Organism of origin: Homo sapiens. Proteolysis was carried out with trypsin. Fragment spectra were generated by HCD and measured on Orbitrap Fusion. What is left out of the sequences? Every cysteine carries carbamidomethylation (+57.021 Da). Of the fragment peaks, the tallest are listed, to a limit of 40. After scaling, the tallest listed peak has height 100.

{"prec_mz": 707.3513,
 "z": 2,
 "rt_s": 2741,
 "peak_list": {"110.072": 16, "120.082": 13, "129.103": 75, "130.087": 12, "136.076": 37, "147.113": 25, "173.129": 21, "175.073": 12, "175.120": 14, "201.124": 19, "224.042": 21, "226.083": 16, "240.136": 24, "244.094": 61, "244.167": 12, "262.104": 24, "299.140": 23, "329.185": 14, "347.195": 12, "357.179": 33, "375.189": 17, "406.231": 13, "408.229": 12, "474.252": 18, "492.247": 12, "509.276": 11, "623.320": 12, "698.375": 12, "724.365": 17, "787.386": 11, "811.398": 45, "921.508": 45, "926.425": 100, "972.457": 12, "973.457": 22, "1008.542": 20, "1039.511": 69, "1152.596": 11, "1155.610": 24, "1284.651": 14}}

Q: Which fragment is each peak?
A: 147.113 -> y1; 408.229 -> y3; 509.276 -> y4; 623.320 -> y5; 724.365 -> y6; 811.398 -> y7; 926.425 -> y8; 1039.511 -> y9; 1152.596 -> y10; 175.073 -> b2; 262.104 -> b3; 375.189 -> b4; 129.103 -> y1-H2O; 130.087 -> y1-NH3; 492.247 -> y4-NH3; 244.094 -> b3-H2O; 357.179 -> b4-H2O; 347.195 -> a4; 173.129 -> internal SL-CO; 201.124 -> internal SL; 120.082 -> imm F

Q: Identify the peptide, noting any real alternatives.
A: SSSLLDSTNTNFK
ID confidence: secure

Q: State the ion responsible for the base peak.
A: It is y8 at m/z 926.425: the last 8 residues (DSTNTNFK), charge 1+.

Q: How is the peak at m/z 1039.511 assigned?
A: The ion observed at m/z 1039.511 is y9. It represents the last 9 residues (LDSTNTNFK), charge 1+.

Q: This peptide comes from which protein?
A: Receptor-interacting serine/threonine-protein kinase 1 (RIPK1, Q13546), residues 553 to 565.